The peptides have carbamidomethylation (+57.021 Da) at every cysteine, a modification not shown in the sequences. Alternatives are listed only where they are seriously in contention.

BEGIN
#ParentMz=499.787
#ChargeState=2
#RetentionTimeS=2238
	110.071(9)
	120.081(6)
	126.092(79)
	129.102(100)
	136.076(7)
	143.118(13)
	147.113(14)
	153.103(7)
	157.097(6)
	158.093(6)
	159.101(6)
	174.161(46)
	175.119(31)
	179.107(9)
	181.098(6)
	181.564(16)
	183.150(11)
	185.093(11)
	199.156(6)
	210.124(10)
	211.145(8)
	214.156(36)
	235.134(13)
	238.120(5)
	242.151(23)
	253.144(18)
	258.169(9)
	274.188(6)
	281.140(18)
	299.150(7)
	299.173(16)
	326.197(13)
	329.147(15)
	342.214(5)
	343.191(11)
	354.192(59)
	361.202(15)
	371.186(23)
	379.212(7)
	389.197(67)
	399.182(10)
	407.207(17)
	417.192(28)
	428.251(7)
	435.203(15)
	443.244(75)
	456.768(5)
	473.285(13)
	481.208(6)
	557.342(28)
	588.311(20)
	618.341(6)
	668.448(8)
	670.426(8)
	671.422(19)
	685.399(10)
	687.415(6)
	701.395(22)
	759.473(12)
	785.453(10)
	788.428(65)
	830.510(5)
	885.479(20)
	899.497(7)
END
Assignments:
  175.119 y1 +R
  473.285 y4 +K[+42.0106]AG
  588.311 y5 +D
  701.395 y6 +L
  788.428 y7 +S
  885.479 y8 +P
  443.244 y8++
  211.145 b2 +LP
  158.093 y1-NH3
  183.150 a2
  299.173 internal K[+42.0106]AG
  126.092 immonium K(ac)-NH3
  143.118 immonium K(ac)
Interpretation: LPSLDK[+42.0106]AGR
Chance of being right: 0.99
Other contenders: nothing close
Modifications: acetylation on K6
Chemical formula: C43H75N13O14
Calculated monoisotopic mass: 997.5556 Da
Share of listed intensity explained: 32%
Backbone bonds with an ion: 6 of 8
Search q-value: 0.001
Species: Saccharomyces cerevisiae
Observed mass: 997.559 Da
Order not shown by the fragments: K6-G8

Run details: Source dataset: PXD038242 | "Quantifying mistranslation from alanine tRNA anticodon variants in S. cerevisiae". Sample source (organism): Saccharomyces cerevisiae. Sample details: material: cells; medium: medium lacking leucine and uracil. The protease used was trypsin. The spectra come from Orbitrap Eclipse, and fragmentation was by HCD.